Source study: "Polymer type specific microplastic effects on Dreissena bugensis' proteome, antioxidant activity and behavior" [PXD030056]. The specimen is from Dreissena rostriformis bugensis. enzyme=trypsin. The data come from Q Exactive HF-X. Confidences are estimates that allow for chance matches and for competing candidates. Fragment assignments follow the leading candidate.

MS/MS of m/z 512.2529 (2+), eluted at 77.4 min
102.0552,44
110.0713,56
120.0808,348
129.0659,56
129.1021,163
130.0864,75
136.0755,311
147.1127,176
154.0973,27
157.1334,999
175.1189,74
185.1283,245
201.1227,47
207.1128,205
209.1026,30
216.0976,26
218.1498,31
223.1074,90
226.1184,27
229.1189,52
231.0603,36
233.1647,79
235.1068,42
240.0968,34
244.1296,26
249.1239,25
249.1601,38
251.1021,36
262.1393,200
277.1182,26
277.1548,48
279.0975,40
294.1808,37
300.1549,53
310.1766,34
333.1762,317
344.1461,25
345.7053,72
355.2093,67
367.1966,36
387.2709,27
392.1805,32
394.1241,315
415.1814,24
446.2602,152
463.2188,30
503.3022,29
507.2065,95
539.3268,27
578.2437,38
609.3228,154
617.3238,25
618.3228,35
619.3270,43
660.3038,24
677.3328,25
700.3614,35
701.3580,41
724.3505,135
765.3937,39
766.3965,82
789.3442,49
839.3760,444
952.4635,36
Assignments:
| m/z | ion |
|---|---|
| 129.1021 | y1-18 |
| 130.0864 | y1-17 |
| 136.0755 | immonium Y |
| 147.1127 | y1 |
| 157.1334 | a2 |
| 185.1283 | b2 |
| 201.1227 | int LD-28 |
| 229.1189 | int LD |
| 231.0603 | int DD |
| 244.1296 | y2-18 |
| 249.1601 | int YL-28 |
| 251.1021 | int DY-28 |
| 262.1393 | y2 |
| 277.1548 | int YL |
| 279.0975 | int DY |
| 300.1549 | b3 |
| 333.1762 | y3 |
| 344.1461 | int LDD |
| 392.1805 | int DYL |
| 394.1241 | int DDY |
| 415.1814 | b4 |
| 446.2602 | y4 |
| 463.2188 | int DYLA |
| 507.2065 | int LDDY |
| 578.2437 | b5 |
| 609.3228 | y5 |
| 724.3505 | y6 |
| 839.3760 | y7 |
| 952.4635 | y8 |
Proposed peptide: ALDDYLADK
Confidence: 99%
Elemental formula: C45H70N10O17 | Calculated monoisotopic mass: 1022.4920 Da | Explained intensity: 69% | Bond coverage: 8 of 8 | Precursor neutral mass: 1022.491 Da | Order not shown by the fragments: none